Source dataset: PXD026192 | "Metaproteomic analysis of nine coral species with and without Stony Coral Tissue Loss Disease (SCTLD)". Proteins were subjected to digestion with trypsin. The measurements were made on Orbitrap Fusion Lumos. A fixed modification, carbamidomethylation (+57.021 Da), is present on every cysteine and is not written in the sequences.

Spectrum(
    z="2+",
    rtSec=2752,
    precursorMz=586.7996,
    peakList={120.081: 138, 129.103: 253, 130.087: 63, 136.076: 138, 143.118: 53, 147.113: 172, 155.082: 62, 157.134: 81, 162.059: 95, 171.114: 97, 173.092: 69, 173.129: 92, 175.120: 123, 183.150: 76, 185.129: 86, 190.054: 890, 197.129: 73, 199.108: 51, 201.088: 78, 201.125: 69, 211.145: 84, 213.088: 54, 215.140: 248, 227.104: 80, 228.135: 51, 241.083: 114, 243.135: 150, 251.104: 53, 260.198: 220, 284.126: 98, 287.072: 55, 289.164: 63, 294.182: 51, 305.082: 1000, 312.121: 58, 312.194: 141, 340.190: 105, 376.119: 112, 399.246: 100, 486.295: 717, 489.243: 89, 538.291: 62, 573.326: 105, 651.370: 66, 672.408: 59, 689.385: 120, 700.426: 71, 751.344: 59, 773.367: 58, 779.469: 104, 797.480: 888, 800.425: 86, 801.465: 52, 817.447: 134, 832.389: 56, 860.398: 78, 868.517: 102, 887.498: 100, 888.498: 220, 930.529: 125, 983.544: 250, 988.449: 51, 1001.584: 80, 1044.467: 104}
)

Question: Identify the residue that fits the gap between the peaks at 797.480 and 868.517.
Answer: The match is alanine (A): gap 71.037, residue mass 71.037.

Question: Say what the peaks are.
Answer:
147.113  y1+
260.198  y2+
486.295  y4+
700.426  y6+
797.480  y7+
399.246  y7++
868.517  y8+
983.544  y9+
190.054  b1+
305.082  b2+
376.119  b3+
129.103  y1-H2O+
130.087  y1-NH3+
779.469  y7-H2O+
241.083  b2-CH4SO+
287.072  b2-H2O+
312.121  b3-CH4SO+
162.059  a1+
171.114  TP-CO internal
183.150  PL-CO internal
197.129  LT-H2O internal
199.108  TP internal
211.145  PL internal
215.140  LT internal
227.104  PE internal
243.135  EL internal
284.126  DAP internal
294.182  PLT-H2O internal
312.194  PLT internal
340.190  PEL internal
538.291  PLTPE internal
651.370  PLTPEL internal

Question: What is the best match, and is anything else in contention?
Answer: [Acetyl]-M[Oxidation]DAPLTPELK (high, 99%)

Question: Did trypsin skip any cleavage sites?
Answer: None were missed.

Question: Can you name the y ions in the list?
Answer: y1, y2, y4, y6, y7, y8 and y9.